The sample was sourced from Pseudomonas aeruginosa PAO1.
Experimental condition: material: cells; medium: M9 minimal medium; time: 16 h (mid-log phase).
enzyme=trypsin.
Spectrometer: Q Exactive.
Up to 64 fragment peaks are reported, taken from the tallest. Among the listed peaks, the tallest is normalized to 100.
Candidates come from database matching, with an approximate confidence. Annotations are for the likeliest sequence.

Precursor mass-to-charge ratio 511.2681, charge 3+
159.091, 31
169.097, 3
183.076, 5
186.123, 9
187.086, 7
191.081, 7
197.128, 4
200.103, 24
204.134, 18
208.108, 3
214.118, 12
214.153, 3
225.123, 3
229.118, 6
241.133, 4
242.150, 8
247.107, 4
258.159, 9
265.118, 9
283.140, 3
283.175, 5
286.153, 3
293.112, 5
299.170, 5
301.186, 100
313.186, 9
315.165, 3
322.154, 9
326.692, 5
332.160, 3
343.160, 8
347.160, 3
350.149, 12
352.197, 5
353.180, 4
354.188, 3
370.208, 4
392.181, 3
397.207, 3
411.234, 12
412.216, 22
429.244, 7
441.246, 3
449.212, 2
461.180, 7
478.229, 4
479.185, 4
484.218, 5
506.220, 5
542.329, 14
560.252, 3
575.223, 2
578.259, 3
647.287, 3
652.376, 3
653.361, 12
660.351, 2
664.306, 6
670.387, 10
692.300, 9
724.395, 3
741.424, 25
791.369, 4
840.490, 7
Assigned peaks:
204.134	y2
301.186	y3
429.244	y4
542.329	y5
670.387	y6
741.424	y7
840.490	y8
214.118	b3
343.160	b4
506.220	b5
692.300	b6
791.369	b7
283.175	y3-H2O
411.234	y4-H2O
412.216	y4-NH3
653.361	y6-NH3
724.395	y7-NH3
186.123	a3
315.165	a4
478.229	a5
664.306	a6
200.103	internal AQ
214.153	internal QI-CO
229.118	internal VE
242.150	internal QI
258.159	internal WV-CO
265.118	internal EY-CO
283.140	internal QPG
286.153	internal WV
293.112	internal EY
299.170	internal VAQ
313.186	internal AQI
322.154	internal YW-CO
350.149	internal YW
370.208	internal QIQ
392.181	internal VEY
441.246	internal AQIQ
578.259	internal VEYW
159.091	Imm-W
Possible identities:
* GGVEYWVAQIQPGK (firm, 99%)
Mods: none
Molecular formula: C71H106N18O20
Calculated monoisotopic mass: 1530.7831 Da
Cleavages seen: 10 of 13
Measured neutral mass: 1530.782 Da
Order not fixed by the main ion series: G1-V3, G13-K14